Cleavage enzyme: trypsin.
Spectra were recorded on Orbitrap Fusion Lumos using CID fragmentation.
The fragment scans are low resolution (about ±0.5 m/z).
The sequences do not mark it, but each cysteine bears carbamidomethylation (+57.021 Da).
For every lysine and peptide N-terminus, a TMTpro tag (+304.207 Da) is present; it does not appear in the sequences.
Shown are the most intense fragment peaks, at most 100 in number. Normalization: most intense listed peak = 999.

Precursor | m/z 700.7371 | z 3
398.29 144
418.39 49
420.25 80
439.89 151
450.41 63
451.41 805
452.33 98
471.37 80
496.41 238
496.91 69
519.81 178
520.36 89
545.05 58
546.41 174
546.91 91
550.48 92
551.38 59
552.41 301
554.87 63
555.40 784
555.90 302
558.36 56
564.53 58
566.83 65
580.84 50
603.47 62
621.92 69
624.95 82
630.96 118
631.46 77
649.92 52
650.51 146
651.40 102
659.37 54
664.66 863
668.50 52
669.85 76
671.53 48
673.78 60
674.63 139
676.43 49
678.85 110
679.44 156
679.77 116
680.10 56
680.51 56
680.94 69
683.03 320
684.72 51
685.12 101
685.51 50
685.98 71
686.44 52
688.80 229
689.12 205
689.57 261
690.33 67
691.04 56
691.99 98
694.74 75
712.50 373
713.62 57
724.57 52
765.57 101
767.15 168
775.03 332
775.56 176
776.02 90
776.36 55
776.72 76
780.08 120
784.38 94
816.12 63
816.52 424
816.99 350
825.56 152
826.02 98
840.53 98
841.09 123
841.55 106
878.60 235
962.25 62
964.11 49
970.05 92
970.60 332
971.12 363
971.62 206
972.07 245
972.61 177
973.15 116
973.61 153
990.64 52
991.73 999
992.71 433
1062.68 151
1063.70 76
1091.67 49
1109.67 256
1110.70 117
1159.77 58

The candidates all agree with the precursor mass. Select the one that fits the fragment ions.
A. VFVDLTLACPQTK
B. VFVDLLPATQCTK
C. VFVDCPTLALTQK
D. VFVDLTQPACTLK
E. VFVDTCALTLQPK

The answer is B.

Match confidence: 0.99
Ion assignments:
- y1 +K, 451.41
- y2 +T, 552.41
- y3 +C, 712.50
- y4 +Q, 840.53
- y5++ +T, 471.37
- y7 +PA, 1109.67
- y7++, 555.40
- y9++ +LL, 668.50
- b3 +VFV, 650.51
- b4 +D, 765.57
- b5 +L, 878.60
- b6 +L, 991.73
- b6++, 496.41
- b7++ +P, 545.05
- b8 +A, 1159.77
- b9++ +T, 630.96
- b11++ +QC, 775.03
- b12++ +T, 825.56
- y7-H2O, 1091.67
- b12-H2O++, 816.52
- y1 iso1, 452.33
- y3 iso1, 713.62
- b6 iso1, 992.71
- y7 iso1, 1110.70